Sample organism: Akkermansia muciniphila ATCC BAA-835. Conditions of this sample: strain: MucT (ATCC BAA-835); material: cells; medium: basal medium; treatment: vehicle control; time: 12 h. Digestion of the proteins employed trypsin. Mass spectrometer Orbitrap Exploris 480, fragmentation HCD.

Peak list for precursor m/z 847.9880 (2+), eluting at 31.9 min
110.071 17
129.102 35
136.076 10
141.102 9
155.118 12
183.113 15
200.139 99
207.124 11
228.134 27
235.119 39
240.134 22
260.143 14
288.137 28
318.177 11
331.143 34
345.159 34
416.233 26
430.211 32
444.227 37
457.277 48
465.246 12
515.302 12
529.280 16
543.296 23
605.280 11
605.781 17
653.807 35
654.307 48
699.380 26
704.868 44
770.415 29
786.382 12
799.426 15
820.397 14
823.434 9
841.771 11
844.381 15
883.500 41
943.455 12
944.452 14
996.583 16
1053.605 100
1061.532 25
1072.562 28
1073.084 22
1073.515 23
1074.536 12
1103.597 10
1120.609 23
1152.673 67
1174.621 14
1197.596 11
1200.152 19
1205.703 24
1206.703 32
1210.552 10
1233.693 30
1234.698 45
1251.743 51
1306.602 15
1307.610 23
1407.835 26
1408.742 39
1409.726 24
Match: IC(pam)GVVVGIIANQPNVK, probability 75%
Observed mass: 1693.961 Da
Peak identities: 129.102 -> y1-H2O, 260.143 -> a2, 288.137 -> b2, 331.143 -> int. C(pam)GV, 345.159 -> b3, 416.233 -> a4, 430.211 -> int. C(pam)GVV, 444.227 -> b4, 457.277 -> y4, 515.302 -> a5, 543.296 -> b5, 699.380 -> b7, 770.415 -> y7, 883.500 -> y8, 996.583 -> b10, 1053.605 -> y10, 1152.673 -> y11, 1251.743 -> y12, 1407.835 -> y14